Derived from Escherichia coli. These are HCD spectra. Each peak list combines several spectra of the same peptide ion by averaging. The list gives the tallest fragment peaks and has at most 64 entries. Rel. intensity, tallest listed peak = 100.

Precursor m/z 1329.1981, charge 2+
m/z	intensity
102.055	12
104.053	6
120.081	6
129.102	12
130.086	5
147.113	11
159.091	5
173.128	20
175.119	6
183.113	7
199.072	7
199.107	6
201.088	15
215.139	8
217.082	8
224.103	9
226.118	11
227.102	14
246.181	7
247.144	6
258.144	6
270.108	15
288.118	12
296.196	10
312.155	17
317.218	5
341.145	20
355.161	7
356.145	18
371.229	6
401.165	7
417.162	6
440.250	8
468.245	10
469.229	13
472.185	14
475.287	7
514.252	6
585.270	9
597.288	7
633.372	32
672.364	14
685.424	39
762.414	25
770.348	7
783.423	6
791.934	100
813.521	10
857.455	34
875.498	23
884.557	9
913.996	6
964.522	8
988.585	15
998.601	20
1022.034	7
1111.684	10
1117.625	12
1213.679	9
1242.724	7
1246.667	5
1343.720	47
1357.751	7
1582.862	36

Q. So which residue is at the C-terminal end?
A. Lysine (K).

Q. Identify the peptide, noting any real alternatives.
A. {"LSLGDLDTLM[Oxidation]PQDMINAKPISAAVK": "99%"}

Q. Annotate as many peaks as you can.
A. {"791.934": "y(15)++", "685.424": "y(7)", "1582.862": "y(15)", "341.145": "internal PQD", "998.601": "y(10)", "173.128": "a(2)", "472.185": "internal PQDM", "129.102": "y(1)-H2O", "147.113": "y(1)", "296.196": "b(3)-H2O", "813.521": "y(8)", "468.245": "b(5)-H2O", "1111.684": "y(11)", "585.270": "internal PQDMI", "884.557": "y(9)", "440.250": "internal PISAA", "475.287": "y(5)", "1357.751": "y(13)", "246.181": "y(2)", "1242.724": "y(12)", "183.113": "b(2)-H2O", "401.165": "internal GDLD", "783.423": "y(15)-NH3++", "104.053": "imm M", "371.229": "b(4)", "258.144": "internal SLG", "317.218": "y(3)", "130.086": "y(1)-NH3"}

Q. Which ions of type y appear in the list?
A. y1, y2, y3, y5, y7, y8, y9, y10, y11, y12, y13 and y15.

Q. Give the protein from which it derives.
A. DNA-directed RNA polymerase subunit beta (rpoB, P0A8V2), residues 479 to 503.

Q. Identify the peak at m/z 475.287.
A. m/z 475.287 represents y(5), namely the last 5 residues (SAAVK), charge 1+.

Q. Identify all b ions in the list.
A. b4.